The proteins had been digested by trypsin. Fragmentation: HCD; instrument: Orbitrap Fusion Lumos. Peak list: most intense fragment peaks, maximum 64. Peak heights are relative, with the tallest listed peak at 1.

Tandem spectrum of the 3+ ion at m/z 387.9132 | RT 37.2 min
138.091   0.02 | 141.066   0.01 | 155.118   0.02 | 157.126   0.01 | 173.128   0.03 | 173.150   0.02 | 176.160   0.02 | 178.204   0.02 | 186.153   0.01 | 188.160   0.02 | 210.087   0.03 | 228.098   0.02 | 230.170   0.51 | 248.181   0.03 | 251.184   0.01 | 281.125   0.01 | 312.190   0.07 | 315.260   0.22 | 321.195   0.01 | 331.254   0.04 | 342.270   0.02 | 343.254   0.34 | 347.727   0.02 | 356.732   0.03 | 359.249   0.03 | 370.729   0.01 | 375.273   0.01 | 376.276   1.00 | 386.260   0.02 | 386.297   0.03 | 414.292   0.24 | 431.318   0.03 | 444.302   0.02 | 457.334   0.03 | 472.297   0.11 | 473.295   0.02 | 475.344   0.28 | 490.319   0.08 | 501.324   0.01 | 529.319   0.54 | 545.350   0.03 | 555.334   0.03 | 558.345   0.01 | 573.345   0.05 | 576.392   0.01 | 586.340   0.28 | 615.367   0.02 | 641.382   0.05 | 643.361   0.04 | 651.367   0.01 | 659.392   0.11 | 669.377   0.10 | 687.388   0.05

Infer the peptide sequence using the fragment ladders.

From precursor m/z 387.9132 and charge 3+, the neutral mass comes to 1160.718 Da.

y ladder from the C-terminus, baseline water + proton = 19.018:
y1 376.276: +357.258 = K(+229.16)
y2 475.344: +99.068 = V
y3 576.392: +101.048 = T
The last y ion falls 585.33 short of MH+, which corresponds to an unassigned stretch

b series, read from the N-terminus, starting from a proton (1.007):
b1 343.254: +342.247 = L/I with the terminal +229.16
b2 414.292: +71.038 = A
b3 529.319: +115.027 = D
b4 586.340: +57.021 = G
b5 687.388: +101.048 = T
Taking water and the last b ion from MH+ leaves 456.33 = a mass that would fit K(+229.16) + V

The peptide matched here is (+229.16)-IADGTVK(+229.16); its mass is calculated as 1160.717 Da. Telling L from I takes more than these masses.

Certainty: confident
Annotated peaks:
whole tag	230.170
a1	315.260
b1	343.254
y1-NH3	359.249
y1	376.276
a2	386.297
b2	414.292
y2-H2O	457.334
y2	475.344
a3	501.324
b3	529.319
a4	558.345
y3	576.392
b4	586.340
a5	659.392
b5-H2O	669.377
b5	687.388